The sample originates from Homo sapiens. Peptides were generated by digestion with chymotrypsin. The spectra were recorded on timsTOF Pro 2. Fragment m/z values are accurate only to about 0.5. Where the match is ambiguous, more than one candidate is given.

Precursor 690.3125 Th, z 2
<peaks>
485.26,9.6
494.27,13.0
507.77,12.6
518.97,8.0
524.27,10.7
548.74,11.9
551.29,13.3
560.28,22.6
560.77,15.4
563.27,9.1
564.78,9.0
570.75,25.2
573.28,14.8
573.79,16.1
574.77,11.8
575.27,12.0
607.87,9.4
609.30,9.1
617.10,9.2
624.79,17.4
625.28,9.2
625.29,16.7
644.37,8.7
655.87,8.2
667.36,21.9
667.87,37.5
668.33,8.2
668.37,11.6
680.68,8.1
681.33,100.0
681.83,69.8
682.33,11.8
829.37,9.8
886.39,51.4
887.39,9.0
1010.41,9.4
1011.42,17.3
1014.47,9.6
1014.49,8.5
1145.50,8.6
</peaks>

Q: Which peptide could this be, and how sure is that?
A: YAMKGAGTDDHTL
Probability correct: 99%

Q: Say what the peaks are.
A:
485.26 y4
494.27 b4
507.77 y10^2
551.29 b5
573.28 y11^2
681.33 p-H2O^2
829.37 y8
886.39 y9
887.39 y9 M+1
1010.41 b10
1014.47 y10
1145.50 y11